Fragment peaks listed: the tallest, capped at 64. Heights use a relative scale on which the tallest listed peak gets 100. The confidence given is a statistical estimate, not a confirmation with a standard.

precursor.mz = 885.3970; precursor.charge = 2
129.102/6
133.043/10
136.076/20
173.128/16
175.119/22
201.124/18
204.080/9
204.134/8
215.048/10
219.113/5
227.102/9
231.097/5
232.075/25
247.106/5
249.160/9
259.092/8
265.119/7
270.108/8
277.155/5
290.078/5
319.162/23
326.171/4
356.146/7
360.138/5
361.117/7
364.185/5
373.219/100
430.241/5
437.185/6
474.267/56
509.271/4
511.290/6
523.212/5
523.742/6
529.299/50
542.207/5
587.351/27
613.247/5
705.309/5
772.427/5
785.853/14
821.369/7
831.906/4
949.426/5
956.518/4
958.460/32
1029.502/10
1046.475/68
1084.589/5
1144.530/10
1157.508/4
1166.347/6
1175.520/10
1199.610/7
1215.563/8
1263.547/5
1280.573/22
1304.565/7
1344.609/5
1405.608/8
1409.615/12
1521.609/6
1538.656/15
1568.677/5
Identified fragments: y1-H2O = 129.102 | immonium C(cam) = 133.043 | immonium Y = 136.076 | y2 = 204.134 | a2 = 249.160 | b2 = 277.155 | y3 = 319.162 | b3 = 437.185 | y5 = 529.299 | y8 = 772.427
Assignment: LYC(+57.02)SQC(+57.02)DAGSVPIN(+0.98)GK (prob. 0.70); or something else (prob. 0.30)
Measured neutral mass: 1768.779 Da

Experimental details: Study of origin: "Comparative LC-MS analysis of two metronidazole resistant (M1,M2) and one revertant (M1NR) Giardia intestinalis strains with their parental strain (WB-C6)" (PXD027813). organism=Giardia lamblia ATCC 50803. The protein sample was treated with trypsin for digestion. Instrument: Q Exactive Plus; fragmentation: HCD.